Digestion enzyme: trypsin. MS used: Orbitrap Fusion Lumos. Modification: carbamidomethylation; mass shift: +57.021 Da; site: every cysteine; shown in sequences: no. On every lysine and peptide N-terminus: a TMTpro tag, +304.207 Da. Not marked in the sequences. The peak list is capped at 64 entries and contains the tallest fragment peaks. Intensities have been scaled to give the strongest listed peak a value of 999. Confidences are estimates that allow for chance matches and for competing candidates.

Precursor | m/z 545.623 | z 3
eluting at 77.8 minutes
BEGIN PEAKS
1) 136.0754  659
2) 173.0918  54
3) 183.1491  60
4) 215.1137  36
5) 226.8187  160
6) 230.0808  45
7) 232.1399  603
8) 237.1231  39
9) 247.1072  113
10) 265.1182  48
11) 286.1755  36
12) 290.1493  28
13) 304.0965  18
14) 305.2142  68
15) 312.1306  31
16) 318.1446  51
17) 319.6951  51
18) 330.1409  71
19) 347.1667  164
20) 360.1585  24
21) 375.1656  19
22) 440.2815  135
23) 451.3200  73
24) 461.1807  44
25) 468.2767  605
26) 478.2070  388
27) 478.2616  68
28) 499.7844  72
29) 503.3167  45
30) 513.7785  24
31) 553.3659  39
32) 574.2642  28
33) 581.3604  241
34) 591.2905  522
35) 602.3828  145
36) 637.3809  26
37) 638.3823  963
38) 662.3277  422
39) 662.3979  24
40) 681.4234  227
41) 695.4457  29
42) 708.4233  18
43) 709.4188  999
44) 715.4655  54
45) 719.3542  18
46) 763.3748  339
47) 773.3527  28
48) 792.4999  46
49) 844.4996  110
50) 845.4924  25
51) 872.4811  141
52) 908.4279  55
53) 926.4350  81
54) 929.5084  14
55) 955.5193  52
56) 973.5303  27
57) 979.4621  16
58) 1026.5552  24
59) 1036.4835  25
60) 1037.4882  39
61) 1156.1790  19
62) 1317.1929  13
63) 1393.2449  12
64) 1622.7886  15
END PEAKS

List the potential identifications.
  YIGAYTALMDGR	secure

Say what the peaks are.
136.08,imm(Y)
173.09,internal TA
215.11,y2-NH3
232.14,y2
237.12,internal YT-CO
247.11,internal YT-H2O
265.12,internal YT
286.18,internal TAL
304.10,internal MDG
305.21,whole tag
330.14,y3-NH3
347.17,y3
360.16,internal LMD
440.28,a1
461.18,y4-NH3
468.28,b1
478.21,y4
553.37,a2
574.26,y5-NH3
581.36,b2
591.29,y5
638.38,b3
662.33,y6
681.42,a4
709.42,b4
763.37,y7
872.48,b5
908.43,y8-H2O
926.44,y8
955.52,b6-H2O
973.53,b6
979.46,y9-H2O
1026.56,b7-H2O
1036.48,y10-H2O

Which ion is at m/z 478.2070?
m/z 478.2070 represents y4, namely the last 4 residues (MDGR), charge 1+.